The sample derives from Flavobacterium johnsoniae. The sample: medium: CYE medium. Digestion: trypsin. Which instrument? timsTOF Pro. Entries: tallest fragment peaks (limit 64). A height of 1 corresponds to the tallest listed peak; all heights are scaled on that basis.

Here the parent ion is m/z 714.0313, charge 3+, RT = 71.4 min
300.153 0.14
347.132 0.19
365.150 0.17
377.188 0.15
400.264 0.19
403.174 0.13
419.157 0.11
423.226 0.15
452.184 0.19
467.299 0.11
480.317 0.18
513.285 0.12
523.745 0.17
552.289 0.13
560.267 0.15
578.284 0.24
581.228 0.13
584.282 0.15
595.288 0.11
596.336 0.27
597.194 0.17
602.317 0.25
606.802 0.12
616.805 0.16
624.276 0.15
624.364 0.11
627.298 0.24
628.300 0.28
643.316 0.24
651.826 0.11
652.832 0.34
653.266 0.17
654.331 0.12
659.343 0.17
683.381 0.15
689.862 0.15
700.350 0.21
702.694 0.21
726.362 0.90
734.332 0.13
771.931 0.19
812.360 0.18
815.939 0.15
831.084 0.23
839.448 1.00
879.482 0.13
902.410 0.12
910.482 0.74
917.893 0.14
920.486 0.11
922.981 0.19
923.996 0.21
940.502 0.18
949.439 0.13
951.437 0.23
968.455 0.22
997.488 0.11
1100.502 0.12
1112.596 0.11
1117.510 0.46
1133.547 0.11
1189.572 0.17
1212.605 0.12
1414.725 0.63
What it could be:
1. GGYSESPLGTPALALVDTYTK [0.90]
Modified residues: none
Calculated mass: 2139.0736 Da
Error: -0.7 ppm
Cleavages seen: 8 of 20
Organism: Flavobacterium johnsoniae
Neutral mass: 2139.072 Da
Residues whose order the peaks leave open: G1-S4, E5-S6, P7-T10, P11-A12, D17-K21
Marked peaks:
627.298 y5
726.362 y6
839.448 y7
910.482 y8
596.336 y11++
365.150 b4
581.228 b6
949.439 b10
1117.510 b12
1414.725 b15
771.931 y15-NH3++
879.482 y17-H2O++
922.981 y18-H2O++
347.132 b4-H2O
1212.605 b13-H2O